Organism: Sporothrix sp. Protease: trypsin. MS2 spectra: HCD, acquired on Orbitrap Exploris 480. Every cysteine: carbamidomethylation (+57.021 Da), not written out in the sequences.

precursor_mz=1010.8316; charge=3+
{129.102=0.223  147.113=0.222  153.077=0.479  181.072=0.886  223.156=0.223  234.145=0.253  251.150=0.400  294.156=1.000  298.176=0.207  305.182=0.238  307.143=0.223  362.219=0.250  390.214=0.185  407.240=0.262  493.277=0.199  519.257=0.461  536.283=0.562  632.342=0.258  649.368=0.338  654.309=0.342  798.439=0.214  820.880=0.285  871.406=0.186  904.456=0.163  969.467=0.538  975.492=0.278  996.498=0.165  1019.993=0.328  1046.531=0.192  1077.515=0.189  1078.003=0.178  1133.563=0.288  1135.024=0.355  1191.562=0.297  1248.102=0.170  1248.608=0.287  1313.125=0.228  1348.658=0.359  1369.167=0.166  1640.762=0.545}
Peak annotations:
  147.11 y1 +K
  234.15 y2 +S
  305.18 y3 +A
  654.31 y6 +GYE
  1640.76 y15
  820.88 y15 2+
  871.41 y16 2+ +T
  969.47 y18 2+ +PV
  1019.99 y19 2+ +T
  1135.02 y21 2+ +DD
  1191.56 y22 2+ +I
  1248.10 y23 2+ +L
  1369.17 y25 2+ +LE
  181.07 b1 +(+43.01)-H
  294.16 b2 +L
  407.24 b3 +L
  536.28 b4 +E
  649.37 b5 +L
  129.10 y1-H2O
  153.08 a1
  298.18 int TPV
  1248.61 y23 2+ M+1
Candidate peptides:
- (+43.01)-HLLELIDDTPVTPGETRPAYDGYEASK | strong, 90%
Molecular formula: C133H204N34O47
Calculated mass: 3029.4618 Da
Intensity explained: 65%
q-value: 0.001
Order taken from the database: P10-V11, P13-D21, G22-E24